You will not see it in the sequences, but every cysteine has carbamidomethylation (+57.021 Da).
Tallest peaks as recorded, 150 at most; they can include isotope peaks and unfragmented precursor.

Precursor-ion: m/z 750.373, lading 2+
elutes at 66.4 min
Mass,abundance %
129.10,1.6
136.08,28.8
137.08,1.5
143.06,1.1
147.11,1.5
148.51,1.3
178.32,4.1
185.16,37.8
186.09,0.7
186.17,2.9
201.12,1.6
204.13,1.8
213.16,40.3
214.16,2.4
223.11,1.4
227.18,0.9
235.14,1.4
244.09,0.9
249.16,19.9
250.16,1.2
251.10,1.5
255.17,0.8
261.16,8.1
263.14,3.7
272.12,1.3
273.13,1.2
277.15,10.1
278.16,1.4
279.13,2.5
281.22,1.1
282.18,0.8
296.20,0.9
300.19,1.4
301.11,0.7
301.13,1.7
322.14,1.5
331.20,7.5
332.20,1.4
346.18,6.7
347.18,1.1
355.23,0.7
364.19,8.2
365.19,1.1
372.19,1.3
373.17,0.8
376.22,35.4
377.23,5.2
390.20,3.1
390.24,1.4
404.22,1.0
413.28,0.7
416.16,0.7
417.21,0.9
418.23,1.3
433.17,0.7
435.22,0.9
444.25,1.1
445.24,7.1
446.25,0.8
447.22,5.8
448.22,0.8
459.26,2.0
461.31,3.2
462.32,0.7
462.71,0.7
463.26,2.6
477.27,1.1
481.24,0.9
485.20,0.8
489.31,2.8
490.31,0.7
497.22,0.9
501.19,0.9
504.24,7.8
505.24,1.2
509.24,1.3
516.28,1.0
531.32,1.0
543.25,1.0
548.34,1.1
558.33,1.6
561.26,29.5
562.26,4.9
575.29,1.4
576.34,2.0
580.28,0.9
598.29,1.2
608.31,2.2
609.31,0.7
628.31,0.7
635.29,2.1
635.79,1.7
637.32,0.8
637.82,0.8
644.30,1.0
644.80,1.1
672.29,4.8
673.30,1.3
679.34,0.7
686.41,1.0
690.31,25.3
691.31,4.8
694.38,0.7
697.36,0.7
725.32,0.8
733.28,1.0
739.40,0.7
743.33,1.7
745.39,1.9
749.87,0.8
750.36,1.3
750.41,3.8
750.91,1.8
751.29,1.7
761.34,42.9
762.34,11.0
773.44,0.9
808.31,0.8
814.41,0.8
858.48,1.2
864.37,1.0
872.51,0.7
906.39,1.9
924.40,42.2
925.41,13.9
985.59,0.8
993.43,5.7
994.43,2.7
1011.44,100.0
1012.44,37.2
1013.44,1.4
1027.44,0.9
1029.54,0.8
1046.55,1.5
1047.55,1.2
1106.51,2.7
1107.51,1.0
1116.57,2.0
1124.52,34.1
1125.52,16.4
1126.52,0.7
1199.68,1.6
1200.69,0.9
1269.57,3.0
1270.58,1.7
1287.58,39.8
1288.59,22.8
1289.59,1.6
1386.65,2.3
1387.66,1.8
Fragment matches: {"129.10": "y1-H2O", "136.08": "Y immonium", "137.08": "Y immonium+i", "147.11": "y1", "185.16": "a2", "186.17": "a2+i", "201.12": "int. LS", "204.13": "y2", "213.16": "b2", "214.16": "b2+i", "223.11": "int. SY-CO", "235.14": "int. VY-CO", "244.09": "int. EGG", "249.16": "int. YL-CO", "250.16": "int. YL-CO+i", "251.10": "int. SY", "261.16": "y3", "263.14": "int. VY", "277.15": "int. YL", "278.16": "int. YL+i", "301.11": "int. EGGG", "322.14": "int. SYA", "346.18": "int. YLS-H2O", "347.18": "int. YLS-H2O+i", "364.19": "int. YLS", "365.19": "int. YLS+i", "372.19": "y4-H2O", "373.17": "y4-NH3", "376.22": "b3", "377.23": "b3+i", "390.20": "y4", "435.22": "int. LSYA", "447.22": "y5", "448.22": "y5+i", "461.31": "a4", "462.32": "a4+i", "462.71": "y10²⁺", "463.26": "int. VYLS", "489.31": "b4", "490.31": "b4+i", "497.22": "y11-H2O²⁺", "504.24": "y6", "505.24": "y6+i", "543.25": "y7-H2O", "548.34": "a5", "558.33": "b5-H2O", "561.26": "y7", "562.26": "y7+i", "576.34": "b5", "635.29": "y13-H2O²⁺", "635.79": "y13-H2O²⁺+i", "644.30": "y13²⁺", "644.80": "y13²⁺+i", "672.29": "y8-H2O", "673.30": "y8-H2O+i", "690.31": "y8", "691.31": "y8+i", "739.40": "b6", "743.33": "y9-H2O", "761.34": "y9", "762.34": "y9+i", "906.39": "y10-H2O", "924.40": "y10", "925.41": "y10+i", "993.43": "y11-H2O", "994.43": "y11-H2O+i", "1011.44": "y11", "1012.44": "y11+i", "1013.44": "y11+2i", "1106.51": "y12-H2O", "1107.51": "y12-H2O+i", "1124.52": "y12", "1125.52": "y12+i", "1126.52": "y12+2i", "1269.57": "y13-H2O", "1270.58": "y13-H2O+i", "1287.58": "y13", "1288.59": "y13+i", "1289.59": "y13+2i", "1386.65": "y14", "1387.66": "y14+i"}
Best hit: LVYLSYAEGGGEGGK (very strong)
PTMs: none
Molecular formula: C67H102N16O23
Explained intensity: 89%
Cleavages seen: 14 of 14
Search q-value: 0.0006
Neutral mass: 1498.731 Da
Residues the ladder does not order: none

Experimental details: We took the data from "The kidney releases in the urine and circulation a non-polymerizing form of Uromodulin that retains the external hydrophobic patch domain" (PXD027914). Sample details: organism: Homo sapiens; method: Orbitrap Fusion Lumos, trypsin digest, EThcD. The peptides result from digestion with trypsin. Which fragmentation method? HCD.